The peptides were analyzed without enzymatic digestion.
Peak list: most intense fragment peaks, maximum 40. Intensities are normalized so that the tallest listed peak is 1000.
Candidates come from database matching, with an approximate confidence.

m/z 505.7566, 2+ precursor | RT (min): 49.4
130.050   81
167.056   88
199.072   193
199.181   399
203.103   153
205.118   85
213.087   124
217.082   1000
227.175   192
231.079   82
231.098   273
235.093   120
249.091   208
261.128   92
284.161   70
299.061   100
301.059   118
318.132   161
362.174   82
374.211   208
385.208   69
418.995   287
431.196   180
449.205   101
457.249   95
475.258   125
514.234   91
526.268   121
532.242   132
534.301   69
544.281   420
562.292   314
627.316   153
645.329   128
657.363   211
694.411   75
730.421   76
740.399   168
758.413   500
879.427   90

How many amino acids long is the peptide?
Its length is 9 residues.

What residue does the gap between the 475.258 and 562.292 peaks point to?
The interval measures 87.034 and matches serine (S), residue mass 87.032.

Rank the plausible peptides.
LLM(+15.99)TSLTES - very high, 99%

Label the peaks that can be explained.
y(2) 235.09
b(2) 227.18
b(3) 374.21
b(4) 475.26
b(5) 562.29
y(2)-18 217.08
y(3)-18 318.13
b(4)-18 457.25
b(5)-18 544.28
b(6)-18 657.36
b(7)-18 758.41
a(2) 199.18
int TE-28 203.10
int TE-18 213.09
int M(+15.99)T-18 231.08
int TE 231.10
int M(+15.99)T 249.09
int LM(+15.99) 261.13
int LM(+15.99)T 362.17
int LM(+15.99)TS 449.21

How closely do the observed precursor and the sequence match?
Computed m/z 505.7574, giving -1.5 ppm error.